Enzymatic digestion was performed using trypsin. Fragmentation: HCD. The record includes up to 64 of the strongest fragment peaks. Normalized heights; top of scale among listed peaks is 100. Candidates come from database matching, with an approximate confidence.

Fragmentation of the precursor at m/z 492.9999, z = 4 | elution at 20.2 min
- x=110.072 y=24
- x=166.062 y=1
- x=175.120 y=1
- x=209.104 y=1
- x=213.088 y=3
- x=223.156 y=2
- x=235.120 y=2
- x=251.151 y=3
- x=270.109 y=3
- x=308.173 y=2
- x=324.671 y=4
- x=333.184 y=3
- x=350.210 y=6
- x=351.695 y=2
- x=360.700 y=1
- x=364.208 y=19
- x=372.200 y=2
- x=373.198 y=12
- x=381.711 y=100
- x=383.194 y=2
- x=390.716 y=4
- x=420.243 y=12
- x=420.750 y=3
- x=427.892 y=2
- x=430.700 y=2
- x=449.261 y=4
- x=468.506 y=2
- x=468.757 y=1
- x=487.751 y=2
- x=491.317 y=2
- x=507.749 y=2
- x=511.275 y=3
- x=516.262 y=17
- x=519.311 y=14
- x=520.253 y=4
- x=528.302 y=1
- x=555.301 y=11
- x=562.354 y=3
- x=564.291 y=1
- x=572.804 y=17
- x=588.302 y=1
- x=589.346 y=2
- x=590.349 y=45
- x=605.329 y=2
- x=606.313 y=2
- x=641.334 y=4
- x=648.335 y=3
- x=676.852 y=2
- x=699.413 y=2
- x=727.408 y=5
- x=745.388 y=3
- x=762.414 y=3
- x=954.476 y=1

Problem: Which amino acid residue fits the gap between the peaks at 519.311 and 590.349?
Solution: Gap of 71.038 observed, consistent with residue mass 71.037 for alanine (A).

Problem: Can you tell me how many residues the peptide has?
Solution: Peptide length = 14 residues.

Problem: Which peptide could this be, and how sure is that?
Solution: (tmtpro)-DVAHLGPDPHRQS(ph)R (99%)

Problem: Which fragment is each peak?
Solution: immonium H at 110.072, y1+ at 175.120, int(AH) at 209.104, int(PD) at 213.088, int(HL-CO) at 223.156, int(PH) at 235.120, int(HL) at 251.151, int(GPD) at 270.109, int(VAH) at 308.173, y5-H3PO4++ at 333.184, b4++ at 364.208, y3-H3PO4+ at 372.200, y6-H3PO4++ at 381.711, int(LGPD) at 383.194, b1+ at 420.243, b5++ at 420.750, y6++ at 430.700, b6++ at 449.261, p-H3PO4++++ at 468.506, p-H3PO4++++ M+1 at 468.757, y8-H3PO4++ at 487.751, a2+ at 491.317, y9-H3PO4++ at 516.262, b2+ at 519.311, y4-H3PO4+ at 528.302, b8++ at 555.301, a3+ at 562.354, y10-H3PO4++ at 572.804, b3+ at 590.349, y11-H3PO4++ at 641.334, y12-H3PO4++ at 676.852, a4+ at 699.413, b4+ at 727.408, y6-H3PO4+ at 762.414